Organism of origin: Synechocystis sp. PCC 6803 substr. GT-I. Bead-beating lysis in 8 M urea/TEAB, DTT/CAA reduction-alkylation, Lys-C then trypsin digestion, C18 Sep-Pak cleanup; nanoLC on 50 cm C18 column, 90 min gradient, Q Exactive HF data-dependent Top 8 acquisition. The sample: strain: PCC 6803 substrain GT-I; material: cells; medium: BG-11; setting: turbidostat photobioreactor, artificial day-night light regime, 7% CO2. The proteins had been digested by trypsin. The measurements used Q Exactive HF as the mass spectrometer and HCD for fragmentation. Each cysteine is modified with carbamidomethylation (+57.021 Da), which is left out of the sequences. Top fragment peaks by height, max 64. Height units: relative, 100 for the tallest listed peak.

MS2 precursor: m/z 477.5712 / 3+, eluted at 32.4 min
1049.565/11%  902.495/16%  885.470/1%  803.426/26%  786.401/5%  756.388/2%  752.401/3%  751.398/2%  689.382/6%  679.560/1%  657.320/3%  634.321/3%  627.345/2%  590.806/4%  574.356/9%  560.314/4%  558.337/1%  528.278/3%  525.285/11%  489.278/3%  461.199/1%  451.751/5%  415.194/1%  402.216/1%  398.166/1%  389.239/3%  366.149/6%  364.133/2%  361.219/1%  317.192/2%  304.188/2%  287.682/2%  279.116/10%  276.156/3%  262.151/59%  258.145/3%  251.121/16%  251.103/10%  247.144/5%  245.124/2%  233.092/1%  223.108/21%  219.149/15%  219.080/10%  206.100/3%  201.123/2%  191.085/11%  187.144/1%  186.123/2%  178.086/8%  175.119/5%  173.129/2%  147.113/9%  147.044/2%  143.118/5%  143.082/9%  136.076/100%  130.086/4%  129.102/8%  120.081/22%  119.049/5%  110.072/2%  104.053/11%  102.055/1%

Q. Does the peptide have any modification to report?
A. No modification to report.

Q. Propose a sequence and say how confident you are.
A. YSMFVNDGKIEK - 99%

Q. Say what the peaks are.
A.
y1	147.113
y2	276.156
y3	389.239
y5	574.356
y5²⁺	287.682
y6	689.382
y7	803.426
y7²⁺	402.216
y8	902.495
y8²⁺	451.751
y9	1049.565
y9²⁺	525.285
y10²⁺	590.806
y11²⁺	634.321
b2	251.103
y1-H2O	129.102
y1-NH3	130.086
y2-H2O	258.145
y7-NH3	786.401
y8-NH3	885.470
b2-H2O	233.092
b3-H2O	364.133
a2	223.108
int. GK	186.123
int. SM-CO	191.085
int. SM	219.080
int. FV-CO	219.149
int. FV	247.144
int. MF-CO	251.121
int. MF	279.116
int. SMF	366.149
int. NDGK	415.194
E immonium	102.055
M immonium	104.053
F immonium	120.081
Y immonium	136.076

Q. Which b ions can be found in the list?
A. b2.

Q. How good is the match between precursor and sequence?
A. Expected m/z 477.5710; deviation +0.4 ppm.

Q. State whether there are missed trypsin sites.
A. Missed sites: 1, after K9.

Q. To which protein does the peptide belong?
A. Peroxiredoxin sll1621 (sll1621, P73728), residues 133 to 144.